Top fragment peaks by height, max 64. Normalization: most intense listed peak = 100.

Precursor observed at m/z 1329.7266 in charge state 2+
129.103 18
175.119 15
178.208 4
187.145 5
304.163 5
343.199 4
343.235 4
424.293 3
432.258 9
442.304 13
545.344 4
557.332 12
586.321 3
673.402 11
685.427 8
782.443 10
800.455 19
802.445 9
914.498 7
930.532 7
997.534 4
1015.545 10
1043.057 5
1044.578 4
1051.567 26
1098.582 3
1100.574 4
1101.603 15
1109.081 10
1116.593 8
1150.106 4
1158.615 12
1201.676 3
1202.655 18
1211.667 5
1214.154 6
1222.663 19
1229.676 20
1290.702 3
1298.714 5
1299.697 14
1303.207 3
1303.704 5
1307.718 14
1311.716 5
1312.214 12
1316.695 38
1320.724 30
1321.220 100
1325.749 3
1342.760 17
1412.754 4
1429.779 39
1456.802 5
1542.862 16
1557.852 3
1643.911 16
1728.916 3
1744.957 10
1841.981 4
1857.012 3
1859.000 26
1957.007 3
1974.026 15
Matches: no confident match
Measured neutral mass: 2657.439 Da

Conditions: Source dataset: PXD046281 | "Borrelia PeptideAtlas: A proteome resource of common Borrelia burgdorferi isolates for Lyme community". Organism of origin: Borreliella burgdorferi. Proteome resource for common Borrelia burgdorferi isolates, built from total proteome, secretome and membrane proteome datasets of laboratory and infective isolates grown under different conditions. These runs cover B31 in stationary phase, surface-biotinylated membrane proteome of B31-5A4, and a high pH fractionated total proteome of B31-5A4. Recorded for this sample: run type: fraction series; strain: B31-5A4; extract: total proteome, high pH reversed-phase fractionation; fraction: fraction 4.